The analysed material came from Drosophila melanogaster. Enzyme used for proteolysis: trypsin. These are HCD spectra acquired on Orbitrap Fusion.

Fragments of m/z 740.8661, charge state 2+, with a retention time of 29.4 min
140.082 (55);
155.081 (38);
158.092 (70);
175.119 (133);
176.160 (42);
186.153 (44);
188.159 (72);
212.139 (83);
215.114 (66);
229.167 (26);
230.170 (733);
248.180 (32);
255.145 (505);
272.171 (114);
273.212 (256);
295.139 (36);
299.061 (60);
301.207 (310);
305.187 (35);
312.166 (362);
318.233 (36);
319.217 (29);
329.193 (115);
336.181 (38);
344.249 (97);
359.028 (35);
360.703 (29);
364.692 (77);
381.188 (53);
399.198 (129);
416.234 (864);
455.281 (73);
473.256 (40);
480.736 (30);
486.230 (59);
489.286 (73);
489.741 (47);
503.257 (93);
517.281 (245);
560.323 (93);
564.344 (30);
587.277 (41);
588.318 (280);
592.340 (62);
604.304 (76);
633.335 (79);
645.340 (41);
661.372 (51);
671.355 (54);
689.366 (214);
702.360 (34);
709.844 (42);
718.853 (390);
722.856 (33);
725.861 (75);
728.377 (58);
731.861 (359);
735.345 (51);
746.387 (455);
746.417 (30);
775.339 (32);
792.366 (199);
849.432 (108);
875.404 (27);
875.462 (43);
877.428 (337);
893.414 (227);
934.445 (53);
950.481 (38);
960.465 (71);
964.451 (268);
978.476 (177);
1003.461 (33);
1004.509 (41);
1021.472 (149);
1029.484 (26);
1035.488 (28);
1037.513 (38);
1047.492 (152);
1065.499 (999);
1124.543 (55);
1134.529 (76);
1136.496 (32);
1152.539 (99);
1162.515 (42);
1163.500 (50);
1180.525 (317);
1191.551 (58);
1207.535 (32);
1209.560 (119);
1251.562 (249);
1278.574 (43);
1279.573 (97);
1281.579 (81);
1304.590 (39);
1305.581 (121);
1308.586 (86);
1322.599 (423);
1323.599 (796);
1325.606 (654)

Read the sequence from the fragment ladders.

A precursor at m/z 740.8661 with charge 2+ means a neutral mass of 1479.718 Da.

For the y series, read from the C-terminus and start from water plus a proton (19.018):
y1 175.119: +156.101 = R
y2 272.171: +97.052 = P
y3 329.193: +57.022 = G
y5 503.257: +174.064 = tentatively A + C, or S + S, order unknown
y6 604.304: +101.047 = T
y7 735.345: +131.041 = M
y8 792.366: +57.021 = G
y9 893.414: +101.048 = T
y10 964.451: +71.037 = A
y12 1180.525: +216.074 = tentatively C + L/I, or D + T, or E + S, order unknown
Interval from the last y ion to the full peptide (MH+): 300.20 = A with the terminal +229.16

b ions, from the N-terminus, starting at a proton (1.007):
b1 301.207: +300.200 = A with the terminal +229.16
b2 416.234: +115.027 = D
b3 517.281: +101.047 = T
b4 588.318: +71.037 = A
b5 689.366: +101.048 = T
b6 746.387: +57.021 = G
b7 877.428: +131.041 = M
b8 978.476: +101.048 = T
b9 1065.499: +87.023 = S
b10 1152.539: +87.040 = S
b11 1209.560: +57.021 = G
MH+ less water exceeds the last b ion by 253.15, corresponding to tentatively P + R, order unknown

The peptide matched here is (+229.16)-ADTATGMTSSGPR; its mass is calculated as 1479.719 Da.

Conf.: very high, 99%
Annotated peaks:
  1065.50 b9
  416.23 b2
  230.17 whole tag
  255.15 y2-NH3
  746.39 b6
  312.17 y3-NH3
  731.86 parent-H2O²⁺
  877.43 b7
  1180.53 y12
  301.21 b1
  588.32 b4
  964.45 y10
  273.21 a1
  517.28 b3
  893.41 y9
  689.37 b5
  792.37 y8
  978.48 b8
  1047.49 b9-H2O
  175.12 y1
  399.20 y4-NH3
  1209.56 b11
  329.19 y3
  272.17 y2
  849.43 a7
  1152.54 b10
  560.32 a4
  503.26 y5
  604.30 y6
  1134.53 b10-H2O
  489.29 a3
  960.47 b8-H2O
  158.09 y1-NH3
  486.23 y5-NH3
  728.38 b6-H2O
  1191.55 b11-H2O
  1124.54 a10
  671.36 b5-H2O
  735.35 y7
  661.37 a5
  1163.50 y12-NH3
  1162.52 y12-H2O
  587.28 y6-NH3
  950.48 a8
  1037.51 a9
  155.08 GP internal
  775.34 y8-NH3
  875.40 y9-H2O